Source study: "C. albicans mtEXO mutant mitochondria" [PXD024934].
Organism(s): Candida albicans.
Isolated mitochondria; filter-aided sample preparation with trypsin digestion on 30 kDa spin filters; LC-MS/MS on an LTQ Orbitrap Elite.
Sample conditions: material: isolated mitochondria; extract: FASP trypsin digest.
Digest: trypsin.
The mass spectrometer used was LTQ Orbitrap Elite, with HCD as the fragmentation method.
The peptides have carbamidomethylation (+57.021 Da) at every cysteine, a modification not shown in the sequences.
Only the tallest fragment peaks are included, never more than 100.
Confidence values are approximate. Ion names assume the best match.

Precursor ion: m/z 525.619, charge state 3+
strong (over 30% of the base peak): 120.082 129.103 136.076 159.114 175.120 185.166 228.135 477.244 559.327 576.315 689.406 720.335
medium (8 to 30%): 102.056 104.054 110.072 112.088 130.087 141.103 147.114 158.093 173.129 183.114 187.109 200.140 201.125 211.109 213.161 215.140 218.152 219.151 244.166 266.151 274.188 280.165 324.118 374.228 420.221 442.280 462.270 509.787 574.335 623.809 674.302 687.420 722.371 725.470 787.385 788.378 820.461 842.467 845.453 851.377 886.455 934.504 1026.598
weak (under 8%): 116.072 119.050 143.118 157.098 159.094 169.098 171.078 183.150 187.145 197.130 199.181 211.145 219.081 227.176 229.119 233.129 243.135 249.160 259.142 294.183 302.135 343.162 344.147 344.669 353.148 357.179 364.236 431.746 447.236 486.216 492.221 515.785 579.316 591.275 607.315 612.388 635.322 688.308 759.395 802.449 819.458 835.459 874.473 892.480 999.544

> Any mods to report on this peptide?
No reportable modification.

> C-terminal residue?
Residue: arginine (R).

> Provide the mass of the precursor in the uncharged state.
From (m/z − 1.00728) × 3 we get 1573.835 Da.

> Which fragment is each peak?
- 175.120: y1+
- 420.221: y4+
- 477.244: y5+
- 576.315: y6+
- 689.406: y7+
- 674.302: b6+
- 787.385: b7+
- 886.455: b8+
- 999.544: b9+
- 158.093: y1-NH3+
- 259.142: y2-NH3+
- 442.280: y9-H2O++
- 759.395: a7+
- 344.147: int. DID
- 112.088: imm R-NH3

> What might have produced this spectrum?
KSDIDDIVLVGGSTR
P(correct): 99%

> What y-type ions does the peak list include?
y1, y4, y5, y6 and y7.